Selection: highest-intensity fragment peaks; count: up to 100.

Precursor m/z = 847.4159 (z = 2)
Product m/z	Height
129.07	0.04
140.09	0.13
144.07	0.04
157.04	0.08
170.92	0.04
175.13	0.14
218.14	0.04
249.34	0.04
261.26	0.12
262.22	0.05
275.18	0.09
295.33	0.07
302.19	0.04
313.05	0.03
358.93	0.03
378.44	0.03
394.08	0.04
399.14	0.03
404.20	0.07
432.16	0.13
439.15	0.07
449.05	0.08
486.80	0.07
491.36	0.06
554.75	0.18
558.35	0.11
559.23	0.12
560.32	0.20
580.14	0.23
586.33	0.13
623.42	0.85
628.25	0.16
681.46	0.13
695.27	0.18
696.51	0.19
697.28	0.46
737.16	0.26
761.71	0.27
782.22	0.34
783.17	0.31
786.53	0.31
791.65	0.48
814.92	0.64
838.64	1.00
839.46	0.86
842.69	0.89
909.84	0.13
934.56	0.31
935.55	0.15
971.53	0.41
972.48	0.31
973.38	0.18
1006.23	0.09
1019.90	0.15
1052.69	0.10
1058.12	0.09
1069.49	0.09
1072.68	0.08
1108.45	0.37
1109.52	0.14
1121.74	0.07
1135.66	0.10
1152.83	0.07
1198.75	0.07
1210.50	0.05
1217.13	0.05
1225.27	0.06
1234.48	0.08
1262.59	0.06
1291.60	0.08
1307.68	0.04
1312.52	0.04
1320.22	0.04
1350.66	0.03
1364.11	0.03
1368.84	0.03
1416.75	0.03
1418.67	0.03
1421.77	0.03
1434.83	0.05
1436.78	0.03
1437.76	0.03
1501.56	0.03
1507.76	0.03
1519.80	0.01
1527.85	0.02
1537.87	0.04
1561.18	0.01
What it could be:
#1 MGLFHHHHHQGLSR (99%)
PTMs: none
Monoisotopic mass: 1692.8168 Da
Error: +0.3 ppm
Backbone bonds with an ion: 9 of 13
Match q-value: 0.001
Organism: Mus musculus
Neutral mass: 1692.817 Da
Residues whose order the peaks leave open: G2-L3, G11-S13
Identified fragments: 157.04 (y1-H2O+) | 170.92 (b2-H2O+) | 175.13 (y1+) | 302.19 (b3+) | 432.16 (y4+) | 449.05 (b4+) | 554.75 (y9++) | 558.35 (a5+) | 560.32 (y5+) | 586.33 (b5+) | 623.42 (y10++) | 695.27 (a6+) | 697.28 (y6+) | 782.22 (y13++) | 838.64 (parent-H2O++) | 971.53 (y8+) | 972.48 (y8+ 13C) | 1108.45 (y9+) | 1109.52 (y9+ 13C) | 1234.48 (a10+) | 1262.59 (b10+) | 1291.60 (a11+) | 1501.56 (b13-H2O+) | 1519.80 (b13+)

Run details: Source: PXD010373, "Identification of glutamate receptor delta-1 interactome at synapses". Source species: Mus musculus. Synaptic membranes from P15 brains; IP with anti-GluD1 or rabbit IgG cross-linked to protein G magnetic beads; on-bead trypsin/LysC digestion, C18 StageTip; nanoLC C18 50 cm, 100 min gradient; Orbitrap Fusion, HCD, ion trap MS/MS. Sample conditions: strain: Swiss; material: brain synaptic membrane fraction; time: postnatal day 15; extract: immunoprecipitation, on-bead tryptic digest. Digestion: trypsin. The peptide ions were fragmented by HCD; the mass spectrometer was Orbitrap Fusion Lumos. Fragment m/z values are accurate only to about 0.5.